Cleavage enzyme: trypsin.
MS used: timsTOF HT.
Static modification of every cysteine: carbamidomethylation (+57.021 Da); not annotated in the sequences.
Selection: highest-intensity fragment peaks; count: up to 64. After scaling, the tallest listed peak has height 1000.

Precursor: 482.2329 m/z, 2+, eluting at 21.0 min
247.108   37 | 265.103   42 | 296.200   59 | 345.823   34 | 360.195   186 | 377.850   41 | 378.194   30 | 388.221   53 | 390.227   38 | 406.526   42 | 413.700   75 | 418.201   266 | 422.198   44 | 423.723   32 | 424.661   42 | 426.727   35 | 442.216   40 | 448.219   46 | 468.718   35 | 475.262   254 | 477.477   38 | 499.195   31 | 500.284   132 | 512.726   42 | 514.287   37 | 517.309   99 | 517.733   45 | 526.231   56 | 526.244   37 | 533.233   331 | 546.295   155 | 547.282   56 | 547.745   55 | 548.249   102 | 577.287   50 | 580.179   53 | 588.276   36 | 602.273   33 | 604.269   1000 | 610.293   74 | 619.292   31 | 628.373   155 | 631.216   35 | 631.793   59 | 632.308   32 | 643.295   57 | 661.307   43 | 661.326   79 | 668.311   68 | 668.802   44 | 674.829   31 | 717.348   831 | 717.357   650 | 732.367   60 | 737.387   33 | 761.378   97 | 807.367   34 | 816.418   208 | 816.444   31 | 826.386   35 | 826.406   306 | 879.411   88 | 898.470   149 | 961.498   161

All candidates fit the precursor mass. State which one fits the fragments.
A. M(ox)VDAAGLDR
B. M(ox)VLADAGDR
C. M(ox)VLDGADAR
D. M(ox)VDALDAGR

B: M(ox)VLADAGDR. Looking at matched b and y ions, we get 3 for A, 7 for B, 5 for C and 4 for D.

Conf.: 0.99
Ions assigned:
247.11,b2
296.20,b3-CH4SO
360.20,b3
418.20,y4
533.23,y5
604.27,y6
717.36,y7
816.42,y8